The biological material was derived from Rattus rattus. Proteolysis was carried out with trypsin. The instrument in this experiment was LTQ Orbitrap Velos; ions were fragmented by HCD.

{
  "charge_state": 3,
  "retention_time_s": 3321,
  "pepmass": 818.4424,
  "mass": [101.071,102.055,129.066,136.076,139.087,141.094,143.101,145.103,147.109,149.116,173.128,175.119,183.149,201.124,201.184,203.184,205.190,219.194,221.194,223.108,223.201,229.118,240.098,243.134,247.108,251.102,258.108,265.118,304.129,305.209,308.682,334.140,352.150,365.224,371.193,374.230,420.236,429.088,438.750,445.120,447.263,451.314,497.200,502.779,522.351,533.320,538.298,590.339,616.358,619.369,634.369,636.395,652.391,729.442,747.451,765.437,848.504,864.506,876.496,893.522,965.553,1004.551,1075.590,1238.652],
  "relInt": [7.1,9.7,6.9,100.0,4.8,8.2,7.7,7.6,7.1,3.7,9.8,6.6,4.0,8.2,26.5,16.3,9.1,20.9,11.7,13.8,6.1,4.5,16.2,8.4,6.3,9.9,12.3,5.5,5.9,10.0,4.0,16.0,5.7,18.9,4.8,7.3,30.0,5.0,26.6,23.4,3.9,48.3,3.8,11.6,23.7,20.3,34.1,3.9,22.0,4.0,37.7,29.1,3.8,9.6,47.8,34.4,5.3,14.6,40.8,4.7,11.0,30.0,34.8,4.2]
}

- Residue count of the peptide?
  16 residues.

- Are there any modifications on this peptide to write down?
  Yes, it has an iTRAQ 8-plex tag on the N-terminus and an iTRAQ 8-plex tag on K16.

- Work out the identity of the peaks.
  451.314 y1+ | 522.351 y2+ | 636.395 y3+ | 765.437 y4+ | 864.506 y5+ | 965.553 y6+ | 420.236 b1+ | 533.320 b2+ | 634.369 b3+ | 747.451 b4+ | 876.496 b5+ | 1004.551 b6+ | 1075.590 b7+ | 1238.652 b8+ | 619.369 y3-NH3+ | 616.358 b3-H2O+ | 729.442 b4-H2O+ | 848.504 a5+ | 173.128 int TV-CO | 201.124 int TV | 223.108 int YS-CO | 229.118 int VE | 240.098 int EQ-H2O | 243.134 int LE | 247.108 int YT-H2O | 251.102 int YS | 258.108 int EQ | 265.118 int YT | 334.140 int SYT-H2O | 352.150 int SYT | 371.193 int LEQ | 101.071 immonium Q | 102.055 immonium E | 136.076 immonium Y | 305.209 whole tag

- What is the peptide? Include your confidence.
  * [iTRAQ8plex]-DLTLEQAYSYTVENAK[iTRAQ8plex] [90%]